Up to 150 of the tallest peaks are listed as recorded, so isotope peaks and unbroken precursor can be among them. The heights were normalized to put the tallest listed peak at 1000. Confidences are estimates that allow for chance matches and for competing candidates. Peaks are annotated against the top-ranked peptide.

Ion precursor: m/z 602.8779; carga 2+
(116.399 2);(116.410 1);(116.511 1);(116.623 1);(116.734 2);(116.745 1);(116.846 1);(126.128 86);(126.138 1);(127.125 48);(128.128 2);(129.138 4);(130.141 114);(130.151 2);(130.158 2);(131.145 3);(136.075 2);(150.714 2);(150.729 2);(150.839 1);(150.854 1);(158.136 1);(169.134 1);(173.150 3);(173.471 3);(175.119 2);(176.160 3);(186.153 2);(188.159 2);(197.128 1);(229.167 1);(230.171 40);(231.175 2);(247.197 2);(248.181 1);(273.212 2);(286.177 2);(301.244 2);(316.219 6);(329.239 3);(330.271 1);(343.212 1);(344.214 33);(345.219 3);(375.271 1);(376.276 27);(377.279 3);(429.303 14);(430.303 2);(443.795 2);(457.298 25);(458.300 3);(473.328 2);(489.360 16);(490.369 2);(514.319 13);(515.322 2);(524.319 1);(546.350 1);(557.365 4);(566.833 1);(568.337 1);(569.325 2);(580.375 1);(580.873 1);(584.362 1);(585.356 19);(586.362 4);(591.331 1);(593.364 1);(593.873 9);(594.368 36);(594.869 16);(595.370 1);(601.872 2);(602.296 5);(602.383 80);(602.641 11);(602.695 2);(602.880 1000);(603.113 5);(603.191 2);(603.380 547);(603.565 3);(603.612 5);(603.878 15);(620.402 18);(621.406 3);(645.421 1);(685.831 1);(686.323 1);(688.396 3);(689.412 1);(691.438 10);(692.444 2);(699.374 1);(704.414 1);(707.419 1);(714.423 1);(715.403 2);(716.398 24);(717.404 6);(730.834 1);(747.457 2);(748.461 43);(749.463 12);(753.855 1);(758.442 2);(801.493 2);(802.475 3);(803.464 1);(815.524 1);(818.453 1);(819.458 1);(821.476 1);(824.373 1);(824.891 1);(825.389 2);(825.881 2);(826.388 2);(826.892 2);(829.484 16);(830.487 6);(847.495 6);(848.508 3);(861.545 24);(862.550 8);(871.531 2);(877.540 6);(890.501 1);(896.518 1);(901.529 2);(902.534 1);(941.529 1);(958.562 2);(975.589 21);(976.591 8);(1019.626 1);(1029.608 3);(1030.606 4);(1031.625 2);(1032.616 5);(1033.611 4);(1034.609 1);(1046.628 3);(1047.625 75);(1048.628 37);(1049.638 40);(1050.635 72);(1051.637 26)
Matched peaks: 376.276 y1 | 489.360 y2 | 620.402 y3 | 691.438 y4 | 748.461 y5 | 861.545 y6 | 344.214 b1 | 457.298 b2 | 514.319 b3 | 585.356 b4 | 716.398 b5 | 829.484 b6 | 699.374 b5-NH3 | 316.219 a1 | 429.303 a2 | 557.365 a4 | 801.493 a6 | 593.873 precursor-H2O++ | 594.368 precursor-NH3++ | 602.880 precursor++ | 230.171 cleaved tag | 126.128 tag reporter | 127.125 tag reporter | 128.128 tag reporter | 129.138 tag reporter | 130.141 tag reporter | 131.145 tag reporter | 231.175 cleaved tag 13C | 345.219 b1 13C | 377.279 y1 13C | 430.303 a2 13C | 458.300 b2 13C | 515.322 b3 13C | 586.362 b4 13C | 594.869 precursor-NH3++ 13C | 595.370 precursor-NH3++ 13C2 | 603.380 precursor++ 13C | 603.878 precursor++ 13C2 | 621.406 y3 13C | 692.444 y4 13C | 717.404 b5 13C | 749.463 y5 13C | 830.487 b6 13C | 862.550 y6 13C
Possible peptides: {"[+229.1629]-NLGAMLK[+229.1629]": "99%"}
Mods: a TMT 6/10/11-plex tag on the N-terminus and a TMT 6/10/11-plex tag on K7
Calculated monoisotopic mass: 1203.7415 Da
Precursor error: -0.2 ppm
Cleavages seen: 6 of 6
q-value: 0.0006
Protein match: Large ribosomal subunit protein uL4 C-terminal domain-containing protein (CHLRE_09g397697v5, A8J0I0)
Protein positions: 322-328
Taxon: Chlamydomonas reinhardtii
Precursor neutral mass: 1203.741 Da
Order not shown by the fragments: none

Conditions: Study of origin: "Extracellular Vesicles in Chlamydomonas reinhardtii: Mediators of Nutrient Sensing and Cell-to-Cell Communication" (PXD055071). Source organism: Chlamydomonas reinhardtii. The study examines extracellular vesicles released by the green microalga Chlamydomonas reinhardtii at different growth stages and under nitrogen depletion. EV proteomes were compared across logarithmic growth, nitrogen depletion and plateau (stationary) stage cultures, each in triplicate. Sample details: material: extracellular vesicles from culture medium. Digestion of the proteins employed trypsin. Instrument used: Orbitrap Fusion. Fragmentation used: HCD.